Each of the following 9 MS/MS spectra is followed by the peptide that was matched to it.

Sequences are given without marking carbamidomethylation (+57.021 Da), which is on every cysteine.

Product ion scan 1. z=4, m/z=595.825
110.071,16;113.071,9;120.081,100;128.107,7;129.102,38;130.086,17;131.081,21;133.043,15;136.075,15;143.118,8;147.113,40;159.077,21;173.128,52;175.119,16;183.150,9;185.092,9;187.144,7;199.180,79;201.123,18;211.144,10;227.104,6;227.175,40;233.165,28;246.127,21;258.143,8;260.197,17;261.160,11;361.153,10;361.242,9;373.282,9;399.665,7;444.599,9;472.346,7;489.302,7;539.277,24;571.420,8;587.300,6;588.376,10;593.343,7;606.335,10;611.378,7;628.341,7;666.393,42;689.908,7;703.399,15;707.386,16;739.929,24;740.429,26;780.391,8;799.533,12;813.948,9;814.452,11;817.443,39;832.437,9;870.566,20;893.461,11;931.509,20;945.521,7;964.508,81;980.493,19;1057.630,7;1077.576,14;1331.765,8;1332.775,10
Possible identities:
  SLCLSNGGIFPETHRPLLLQK (90%)
Modified residues: only the fixed ones; Share of listed intensity explained: 37%; Observed mass: 2379.271 Da; Order taken from the database: S1-L2, L4-I9, P11-Q20
Ion assignments: [(120.081, "immonium F"), (173.128, "a2"), (666.393, "y11²⁺"), (147.113, "y1"), (129.102, "y1-H2O"), (740.429, "y12²⁺ isotope"), (739.929, "y12²⁺"), (201.123, "b2"), (130.086, "y1-NH3"), (110.071, "immonium H"), (133.043, "immonium C(cam)"), (1332.775, "y11 isotope"), (361.153, "b3"), (444.599, "y11³⁺"), (1331.765, "y11"), (258.143, "y2-NH3"), (945.521, "y17-NH3²⁺")]

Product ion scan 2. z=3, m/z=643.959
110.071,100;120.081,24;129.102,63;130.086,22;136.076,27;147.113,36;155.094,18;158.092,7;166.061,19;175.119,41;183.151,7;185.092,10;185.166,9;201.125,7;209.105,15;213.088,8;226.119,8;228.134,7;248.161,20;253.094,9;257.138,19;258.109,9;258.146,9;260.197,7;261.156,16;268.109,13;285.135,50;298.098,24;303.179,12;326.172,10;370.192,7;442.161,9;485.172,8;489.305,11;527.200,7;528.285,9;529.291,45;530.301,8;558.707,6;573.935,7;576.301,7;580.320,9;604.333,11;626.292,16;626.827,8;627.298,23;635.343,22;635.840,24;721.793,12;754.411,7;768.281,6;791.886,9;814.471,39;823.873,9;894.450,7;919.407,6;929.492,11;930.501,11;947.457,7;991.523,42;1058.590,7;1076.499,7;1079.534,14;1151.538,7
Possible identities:
  FHM[Oxidation]DSETHDPIDLQTK (90%)
Modified residues: oxidation on M3; Share of listed intensity explained: 41%; Observed mass: 1928.855 Da; Order taken from the database: F1-H2, M3-H8, P10-I11, L13-Q14
Ion assignments: [(110.071, "immonium H"), (129.102, "y1-H2O"), (285.135, "b2"), (814.471, "y7"), (147.113, "y1"), (120.081, "immonium F"), (130.086, "y1-NH3"), (248.161, "y2"), (257.138, "a2"), (489.305, "y4"), (930.501, "y8 isotope"), (604.333, "y5"), (929.492, "y8"), (326.172, "int(DPI)"), (558.707, "b9²⁺")]

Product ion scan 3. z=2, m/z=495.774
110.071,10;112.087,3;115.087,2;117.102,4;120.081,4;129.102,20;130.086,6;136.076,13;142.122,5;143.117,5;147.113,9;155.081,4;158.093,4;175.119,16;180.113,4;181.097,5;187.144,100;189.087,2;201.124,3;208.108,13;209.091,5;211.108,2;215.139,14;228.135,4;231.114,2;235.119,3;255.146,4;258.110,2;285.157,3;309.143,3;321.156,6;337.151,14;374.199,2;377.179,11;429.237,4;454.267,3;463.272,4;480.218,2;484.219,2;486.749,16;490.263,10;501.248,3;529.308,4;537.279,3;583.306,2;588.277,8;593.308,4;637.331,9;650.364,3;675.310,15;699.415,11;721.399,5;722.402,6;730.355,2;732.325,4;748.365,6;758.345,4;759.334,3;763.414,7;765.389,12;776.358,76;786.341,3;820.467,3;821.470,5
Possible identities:
  VQGILAM[Oxidation]SR (90%)
Modified residues: oxidation on M7; Share of listed intensity explained: 10%; Observed mass: 989.533 Da; Order taken from the database: V1-Q2, L5-S8
Ion assignments: [(175.119, "y1"), (699.415, "y7-CH4SO"), (763.414, "y7"), (228.135, "b2"), (158.093, "y1-NH3"), (593.308, "y5"), (529.308, "y5-CH4SO"), (285.157, "b3"), (112.087, "immonium R-NH3"), (211.108, "b2-NH3")]

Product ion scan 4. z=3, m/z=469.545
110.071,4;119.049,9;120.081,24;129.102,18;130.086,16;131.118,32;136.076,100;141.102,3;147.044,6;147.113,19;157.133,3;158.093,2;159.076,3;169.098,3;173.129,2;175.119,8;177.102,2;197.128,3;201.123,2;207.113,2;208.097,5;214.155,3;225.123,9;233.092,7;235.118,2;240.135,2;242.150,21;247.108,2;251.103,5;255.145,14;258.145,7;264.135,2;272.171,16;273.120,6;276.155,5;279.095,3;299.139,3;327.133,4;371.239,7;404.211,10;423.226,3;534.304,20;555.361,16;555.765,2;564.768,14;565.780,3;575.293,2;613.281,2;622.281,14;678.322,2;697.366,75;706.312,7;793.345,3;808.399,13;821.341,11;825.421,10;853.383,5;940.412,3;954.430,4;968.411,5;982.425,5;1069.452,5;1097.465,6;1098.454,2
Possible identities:
  YDGFRESEFEK (99%)
Modified residues: none; Share of listed intensity explained: 37%; Observed mass: 1405.613 Da; Order taken from the database: G3-E8
Ion assignments: [(136.076, "immonium Y"), (120.081, "immonium F"), (147.113, "y1"), (129.102, "y1-H2O"), (130.086, "y1-NH3"), (564.768, "y9²⁺"), (622.281, "y10²⁺"), (258.145, "y2-H2O"), (251.103, "a2"), (276.155, "y2"), (423.226, "y3"), (279.095, "b2"), (613.281, "y10-H2O²⁺"), (555.765, "y9-H2O²⁺")]

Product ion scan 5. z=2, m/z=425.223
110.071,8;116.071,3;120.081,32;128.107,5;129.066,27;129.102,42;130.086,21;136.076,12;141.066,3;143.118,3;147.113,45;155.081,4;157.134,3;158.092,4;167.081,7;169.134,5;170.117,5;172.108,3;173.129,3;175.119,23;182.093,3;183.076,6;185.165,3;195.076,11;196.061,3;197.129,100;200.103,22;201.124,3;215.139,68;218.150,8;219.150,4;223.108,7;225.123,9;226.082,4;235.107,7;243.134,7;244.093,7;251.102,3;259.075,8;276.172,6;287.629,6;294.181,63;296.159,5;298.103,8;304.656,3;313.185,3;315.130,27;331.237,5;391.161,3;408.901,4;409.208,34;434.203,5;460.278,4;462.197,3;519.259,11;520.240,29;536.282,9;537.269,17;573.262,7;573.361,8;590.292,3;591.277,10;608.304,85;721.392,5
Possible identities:
  EM[Oxidation]LELAK (90%)
Modified residues: oxidation on M2; Share of listed intensity explained: 16%; Observed mass: 848.431 Da; Order taken from the database: E1-M2
Ion assignments: [(147.113, "y1"), (129.102, "y1-H2O"), (130.086, "y1-NH3"), (259.075, "b2-H2O"), (573.361, "y5"), (218.150, "y2"), (331.237, "y3"), (460.278, "y4"), (201.124, "y2-NH3")]

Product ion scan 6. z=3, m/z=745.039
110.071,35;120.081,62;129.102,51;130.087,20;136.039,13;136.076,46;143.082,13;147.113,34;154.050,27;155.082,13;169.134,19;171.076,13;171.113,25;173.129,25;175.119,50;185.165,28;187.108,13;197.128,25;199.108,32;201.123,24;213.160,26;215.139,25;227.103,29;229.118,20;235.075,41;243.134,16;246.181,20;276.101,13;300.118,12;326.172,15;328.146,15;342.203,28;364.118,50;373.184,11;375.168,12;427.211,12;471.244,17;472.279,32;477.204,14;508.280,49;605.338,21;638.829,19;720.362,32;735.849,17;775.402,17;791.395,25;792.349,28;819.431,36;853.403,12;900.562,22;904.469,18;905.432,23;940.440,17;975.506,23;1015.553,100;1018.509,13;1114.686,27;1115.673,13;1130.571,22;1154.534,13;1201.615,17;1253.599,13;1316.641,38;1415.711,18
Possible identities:
  SM[Oxidation]EIEVLVDADPVVDSSQKR (99%)
Modified residues: oxidation on M2; Share of listed intensity explained: 35%; Observed mass: 2232.095 Da; Order taken from the database: S1-M2, E5-L7, P12-V13, S16-K19
Ion assignments: [(1015.553, "y9"), (175.119, "y1"), (364.118, "b3"), (508.280, "y9²⁺"), (235.075, "b2"), (1316.641, "y12"), (819.431, "y7"), (720.362, "y6"), (342.203, "int(IEV)"), (1130.571, "y10"), (605.338, "y5"), (1415.711, "y13"), (471.244, "int(EIEV)"), (1201.615, "y11"), (477.204, "b4"), (171.076, "b2-CH4SO"), (300.118, "b3-CH4SO")]

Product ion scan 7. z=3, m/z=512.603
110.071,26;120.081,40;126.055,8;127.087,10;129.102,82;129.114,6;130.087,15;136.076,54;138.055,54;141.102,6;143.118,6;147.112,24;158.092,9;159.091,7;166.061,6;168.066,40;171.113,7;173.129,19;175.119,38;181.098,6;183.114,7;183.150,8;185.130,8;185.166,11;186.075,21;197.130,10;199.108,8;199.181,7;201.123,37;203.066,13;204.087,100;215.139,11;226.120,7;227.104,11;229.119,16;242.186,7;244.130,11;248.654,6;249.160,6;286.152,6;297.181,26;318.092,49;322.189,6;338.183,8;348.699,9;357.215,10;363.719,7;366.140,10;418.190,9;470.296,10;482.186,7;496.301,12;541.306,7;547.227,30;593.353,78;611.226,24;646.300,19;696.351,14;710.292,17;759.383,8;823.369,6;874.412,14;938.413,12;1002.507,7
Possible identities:
  KDILKDLVEM[Oxidation]CR (90%)
Modified residues: oxidation on M10; Share of listed intensity explained: 23%; Observed mass: 1534.787 Da; Order taken from the database: K1-D2, M10-C11
Ion assignments: [(175.119, "y1"), (547.227, "y4-CH4SO"), (611.226, "y4"), (646.300, "y5-CH4SO"), (710.292, "y5"), (874.412, "y7-CH4SO"), (938.413, "y7"), (227.104, "b2-NH3"), (244.130, "b2"), (470.296, "b4"), (357.215, "b3"), (418.190, "y3-CH4SO"), (158.092, "y1-NH3"), (348.699, "b6-NH3²⁺"), (759.383, "y6-CH4SO"), (482.186, "y3"), (226.120, "b2-H2O"), (1002.507, "y8-CH4SO"), (129.114, "immonium R"), (823.369, "y6")]

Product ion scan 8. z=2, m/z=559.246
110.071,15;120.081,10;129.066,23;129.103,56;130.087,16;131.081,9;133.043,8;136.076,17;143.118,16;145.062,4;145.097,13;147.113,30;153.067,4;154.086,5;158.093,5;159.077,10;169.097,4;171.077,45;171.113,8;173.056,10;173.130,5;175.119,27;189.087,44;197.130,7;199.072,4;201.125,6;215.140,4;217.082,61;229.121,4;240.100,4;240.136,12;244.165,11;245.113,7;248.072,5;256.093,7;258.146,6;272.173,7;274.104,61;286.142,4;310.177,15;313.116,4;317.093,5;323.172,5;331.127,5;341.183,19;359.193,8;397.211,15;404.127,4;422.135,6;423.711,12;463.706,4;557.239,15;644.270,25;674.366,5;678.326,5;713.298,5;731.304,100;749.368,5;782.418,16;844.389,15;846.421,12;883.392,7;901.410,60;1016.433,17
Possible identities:
  TDGLSSCSYK (99%)
Modified residues: only the fixed ones; Share of listed intensity explained: 67%; Observed mass: 1116.477 Da; Order taken from the database: none
Ion assignments: [(731.304, "y6"), (217.082, "b2"), (274.104, "b3"), (901.410, "y8"), (129.103, "y1-H2O"), (189.087, "a2"), (147.113, "y1"), (644.270, "y5"), (1016.433, "y9"), (136.076, "immonium Y"), (143.118, "int(GL-CO)"), (130.087, "y1-NH3"), (397.211, "y3"), (310.177, "y2"), (557.239, "y4"), (844.389, "y7"), (240.136, "int(GLS-H2O)"), (173.056, "int(DG)"), (171.113, "int(GL)"), (133.043, "immonium C(cam)"), (256.093, "b3-H2O"), (883.392, "y8-H2O"), (258.146, "int(GLS)"), (201.125, "int(LS)"), (422.135, "int(SSCS)"), (248.072, "int(SC)"), (713.298, "y6-H2O"), (173.130, "int(LS-CO)"), (145.062, "int(DG-CO)"), (286.142, "int(DGL)"), (199.072, "b2-H2O")]

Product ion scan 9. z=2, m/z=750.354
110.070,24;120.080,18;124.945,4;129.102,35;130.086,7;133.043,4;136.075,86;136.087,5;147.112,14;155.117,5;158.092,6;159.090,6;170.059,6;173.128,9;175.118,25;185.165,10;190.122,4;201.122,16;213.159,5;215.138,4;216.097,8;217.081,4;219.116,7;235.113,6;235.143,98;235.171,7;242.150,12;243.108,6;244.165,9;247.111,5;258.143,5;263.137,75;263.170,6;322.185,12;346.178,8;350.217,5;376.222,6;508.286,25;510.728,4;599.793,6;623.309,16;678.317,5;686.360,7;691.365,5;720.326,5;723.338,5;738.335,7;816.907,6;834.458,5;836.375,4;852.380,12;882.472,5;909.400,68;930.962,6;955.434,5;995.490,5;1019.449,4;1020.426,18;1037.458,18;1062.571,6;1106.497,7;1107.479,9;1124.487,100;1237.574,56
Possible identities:
  YVISQGNDDSVFR (90%)
Modified residues: none; Share of listed intensity explained: 71%; Observed mass: 1498.693 Da; Order taken from the database: Y1-V2, S10-V11
Ion assignments: [(1124.487, "y10"), (235.143, "a2"), (136.075, "immonium Y"), (263.137, "b2"), (909.400, "y8"), (1237.574, "y11"), (508.286, "y4"), (175.118, "y1"), (120.080, "immonium F"), (1020.426, "y9-NH3"), (1037.458, "y9"), (623.309, "y5"), (201.122, "int(IS)"), (322.185, "y2"), (852.380, "y7"), (185.165, "int(VI-CO)"), (173.128, "int(IS-CO)"), (216.097, "int(SQ)"), (738.335, "y6"), (158.092, "y1-NH3"), (376.222, "b3"), (213.159, "int(VI)"), (720.326, "y6-H2O"), (1019.449, "y9-H2O")]

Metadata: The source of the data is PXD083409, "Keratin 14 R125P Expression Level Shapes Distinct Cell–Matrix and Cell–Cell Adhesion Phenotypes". The sample was taken from Homo sapiens. Cells grown 72 h, crosslinked with DTBP, lysed in RIPA, cell bodies washed off, adhesion complexes scraped, acetone-precipitated, in-gel trypsin digested; nanoLC-MS/MS (UltiMate 3000, Q Exactive HF, 60 min gradient), Mascot/Scaffold spectral counting. The sample: material: integrin adhesion complexes from keratinocytes; time: 72 h culture; extract: DTBP-crosslinked integrin adhesion complex isolation, in-gel trypsin digestion. Cleaved with trypsin. Spectra were acquired on Q Exactive HF.